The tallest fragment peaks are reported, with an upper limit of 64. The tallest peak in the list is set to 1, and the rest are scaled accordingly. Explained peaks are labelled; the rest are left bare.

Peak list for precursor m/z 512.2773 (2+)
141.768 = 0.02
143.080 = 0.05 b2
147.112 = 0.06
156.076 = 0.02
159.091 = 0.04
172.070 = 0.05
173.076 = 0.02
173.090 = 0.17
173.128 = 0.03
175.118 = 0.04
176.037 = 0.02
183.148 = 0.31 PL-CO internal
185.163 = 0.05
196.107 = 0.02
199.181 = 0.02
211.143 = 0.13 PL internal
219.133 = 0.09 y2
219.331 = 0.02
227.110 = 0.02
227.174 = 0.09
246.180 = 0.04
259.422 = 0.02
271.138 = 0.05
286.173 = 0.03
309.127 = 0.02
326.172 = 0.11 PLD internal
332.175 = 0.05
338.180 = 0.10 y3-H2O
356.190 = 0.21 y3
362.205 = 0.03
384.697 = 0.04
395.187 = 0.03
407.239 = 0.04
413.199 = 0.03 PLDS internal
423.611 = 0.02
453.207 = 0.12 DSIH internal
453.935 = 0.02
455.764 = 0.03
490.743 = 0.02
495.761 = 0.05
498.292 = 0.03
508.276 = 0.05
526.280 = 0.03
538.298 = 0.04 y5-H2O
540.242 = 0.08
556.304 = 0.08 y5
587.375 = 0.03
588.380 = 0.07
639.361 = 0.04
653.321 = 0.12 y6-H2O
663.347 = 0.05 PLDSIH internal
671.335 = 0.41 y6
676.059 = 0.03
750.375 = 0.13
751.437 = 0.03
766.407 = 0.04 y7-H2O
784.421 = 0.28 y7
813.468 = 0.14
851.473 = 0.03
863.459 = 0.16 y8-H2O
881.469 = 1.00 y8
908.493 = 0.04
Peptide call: AAPLDSIHSL
Estimated probability: 0.99
Modified residues: none; Calculated mass: 1022.5397 Da; Mass error: +0.4 ppm; Matched intensity: 63%; Bonds covered: 6 of 9; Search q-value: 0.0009; Protein match: Fatty acid synthase (FASN, P49327); Residues: 2276-2285; Taxon: Homo sapiens; Observed mass: 1022.540 Da; Termini: one end was not made by the enzyme

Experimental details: The sample originates from Homo sapiens. Conditions of this sample: strain: HCT116; material: cells; treatment: doxorubicin and biotin; dose: doxorubicin 1 µM; biotin 50 µM; time: 24 h; medium: McCoy's 5A with dialyzed FBS; extract: streptavidin enrichment of biotinylated proteins. The peptides result from digestion with trypsin. The mass spectrometer was Q Exactive. Charge deconvolution was applied to those fragments whose charge was readable.